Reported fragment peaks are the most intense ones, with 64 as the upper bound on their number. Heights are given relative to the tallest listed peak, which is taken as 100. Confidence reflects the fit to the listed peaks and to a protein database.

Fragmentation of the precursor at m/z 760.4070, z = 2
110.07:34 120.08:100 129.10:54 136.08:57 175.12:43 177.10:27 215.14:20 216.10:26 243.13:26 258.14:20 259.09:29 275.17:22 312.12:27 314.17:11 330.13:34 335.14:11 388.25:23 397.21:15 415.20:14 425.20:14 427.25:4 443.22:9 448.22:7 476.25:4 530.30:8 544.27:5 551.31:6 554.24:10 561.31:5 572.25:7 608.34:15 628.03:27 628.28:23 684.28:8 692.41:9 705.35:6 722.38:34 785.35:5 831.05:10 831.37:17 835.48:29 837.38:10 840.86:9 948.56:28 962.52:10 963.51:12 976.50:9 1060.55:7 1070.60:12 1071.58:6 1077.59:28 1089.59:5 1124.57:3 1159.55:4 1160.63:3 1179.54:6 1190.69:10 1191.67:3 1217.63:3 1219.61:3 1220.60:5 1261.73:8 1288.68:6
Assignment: EEALELINGYIQK, high, 99%
Mods: none | Bonds covered: 10 of 12 | Protein match: Peptidyl-prolyl cis-trans isomerase NIMA-interacting 1 (Pin1, Q9QUR7) | Position in protein: 85-97 | Protein's organism: Mus musculus | Residues whose order the peaks leave open: Q12-K13
Fragment matches:
  129.10 y(1)-H2O
  136.08 immonium Y
  215.14 int(LE-CO)
  243.13 int(LE)
  258.14 y(2)-NH3
  259.09 b(2)
  275.17 y(2)
  312.12 b(3)-H2O
  314.17 int(EAL)
  330.13 b(3)
  335.14 int(NGY)
  388.25 y(3)
  425.20 b(4)-H2O
  427.25 int(ALEL)
  443.22 b(4)
  448.22 int(INGY)
  530.30 y(9)-H2O^2
  551.31 y(4)
  554.24 b(5)-H2O
  572.25 b(5)
  608.34 y(5)
  705.35 y(6)-NH3
  722.38 y(6)
  835.48 y(7)
  948.56 y(8)
  1060.55 y(9)-NH3
  1077.59 y(9)
  1190.69 y(10)
  1261.73 y(11)

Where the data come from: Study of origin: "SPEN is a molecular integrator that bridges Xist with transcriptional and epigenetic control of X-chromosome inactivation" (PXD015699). Organism of origin: Mus musculus. Sample details: material: nuclear extract; extract: GFP-trap immunoprecipitate. Digestion enzyme: trypsin. The spectra come from Q Exactive HF-X, and fragmentation was by HCD.